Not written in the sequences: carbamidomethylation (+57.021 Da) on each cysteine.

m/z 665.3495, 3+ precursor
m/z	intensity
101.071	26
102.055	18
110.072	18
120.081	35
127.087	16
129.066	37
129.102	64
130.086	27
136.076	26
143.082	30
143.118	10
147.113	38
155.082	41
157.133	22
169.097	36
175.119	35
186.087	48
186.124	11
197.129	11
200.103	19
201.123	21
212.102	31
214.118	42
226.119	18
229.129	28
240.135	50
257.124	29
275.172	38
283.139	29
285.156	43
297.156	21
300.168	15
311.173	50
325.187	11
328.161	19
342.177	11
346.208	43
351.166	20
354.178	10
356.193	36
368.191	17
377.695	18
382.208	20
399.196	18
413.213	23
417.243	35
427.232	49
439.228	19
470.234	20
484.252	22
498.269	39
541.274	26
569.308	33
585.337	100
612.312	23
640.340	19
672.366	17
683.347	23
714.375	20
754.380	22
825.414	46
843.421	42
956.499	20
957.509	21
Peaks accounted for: 147.113 is y1 +K, 275.172 is y3 +GA, 346.208 is y4 +A, 417.243 is y5 +A, 585.337 is y7 +PA, 714.375 is y8 +E, 843.421 is y9 +E, 956.499 is y10 +L, 129.066 is b2 +GA, 186.087 is b3 +G, 257.124 is b4 +A, 328.161 is b5 +A, 399.196 is b6 +A, 470.234 is b7 +A, 541.274 is b8 +A, 612.312 is b9 +A, 683.347 is b10 +A, 754.380 is b11 +A, 825.414 is b12 +A, 129.102 is y1-H2O, 130.086 is y1-NH3, 201.123 is y2-NH3, 413.213 is y9-H2O++, 101.071 is a2, 229.129 is a4, 300.168 is a5, 143.082 is int. AA, 169.097 is int. PA, 200.103 is int. AGA, 214.118 is int. AAA, 240.135 is int. PAA, 285.156 is int. AAAA, 311.173 is int. PAAA, 368.191 is int. PAAAG, 439.228 is int. PAAAGA, 102.055 is imm E, 957.509 is y10 isotope
First choice: GAGAAAAAAAAAAAALEEPAAAGAK, 99%
Calculated mass: 1993.0229 Da
Intensity explained: 65%
Backbone bonds with an ion: 19 of 24
Order not fixed by the main ion series: G1-A2, P19-A20, G23-A24

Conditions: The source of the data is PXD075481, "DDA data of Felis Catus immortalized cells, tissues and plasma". This one is from Felis catus. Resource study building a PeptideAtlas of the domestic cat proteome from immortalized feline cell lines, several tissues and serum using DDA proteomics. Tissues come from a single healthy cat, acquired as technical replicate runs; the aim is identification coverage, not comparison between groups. Sample conditions: material: brain tissue; health: healthy. The proteins were cleaved with trypsin. Acquired on Q Exactive HF with HCD.